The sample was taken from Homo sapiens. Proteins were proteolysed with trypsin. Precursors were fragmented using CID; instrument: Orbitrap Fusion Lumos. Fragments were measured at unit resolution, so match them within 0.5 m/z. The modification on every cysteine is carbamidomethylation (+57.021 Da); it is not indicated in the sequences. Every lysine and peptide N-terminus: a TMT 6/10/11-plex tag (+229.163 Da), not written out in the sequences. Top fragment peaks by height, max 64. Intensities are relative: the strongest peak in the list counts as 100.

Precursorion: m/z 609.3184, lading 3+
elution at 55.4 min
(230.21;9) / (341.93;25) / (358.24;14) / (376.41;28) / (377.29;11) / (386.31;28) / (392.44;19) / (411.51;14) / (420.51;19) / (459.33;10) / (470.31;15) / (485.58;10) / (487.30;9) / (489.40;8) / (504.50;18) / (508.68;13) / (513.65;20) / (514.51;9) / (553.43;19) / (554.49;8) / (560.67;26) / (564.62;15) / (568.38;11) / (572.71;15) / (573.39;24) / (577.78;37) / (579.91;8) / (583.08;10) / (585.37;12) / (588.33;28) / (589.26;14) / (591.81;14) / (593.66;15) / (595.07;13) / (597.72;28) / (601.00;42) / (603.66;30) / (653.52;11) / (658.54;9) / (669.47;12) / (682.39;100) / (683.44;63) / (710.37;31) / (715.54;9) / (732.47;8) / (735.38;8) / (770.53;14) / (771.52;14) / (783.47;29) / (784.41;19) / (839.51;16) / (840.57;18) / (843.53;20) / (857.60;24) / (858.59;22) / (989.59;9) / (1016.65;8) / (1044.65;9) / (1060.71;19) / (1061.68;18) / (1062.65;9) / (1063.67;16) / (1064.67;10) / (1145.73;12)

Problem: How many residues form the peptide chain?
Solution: 14 residues in total.

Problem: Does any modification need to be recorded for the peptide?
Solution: No, none to report.

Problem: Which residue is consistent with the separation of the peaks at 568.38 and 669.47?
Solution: A residue mass of 101.05, that of threonine (T), matches the observed gap of 101.09.

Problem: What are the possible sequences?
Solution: QPLTTSWTPDHTGR (confidence 0.99)

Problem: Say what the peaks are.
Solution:
341.93 → y6^2
358.24 → b1
392.44 → y7^2
470.31 → y4
485.58 → y8^2
568.38 → b3
585.37 → y5
603.66 → p-H2O^3
669.47 → b4
682.39 → y6
770.53 → b5
783.47 → y7
784.41 → y7 13C
839.51 → b6-H2O
840.57 → b6-NH3
857.60 → b6

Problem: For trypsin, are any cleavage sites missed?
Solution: No site was missed.

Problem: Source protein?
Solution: Isoform SERCA3B of Sarcoplasmic/endoplasmic reticulum calcium ATPase 3 (ATP2A3, Q93084-1), residues 1011 to 1024.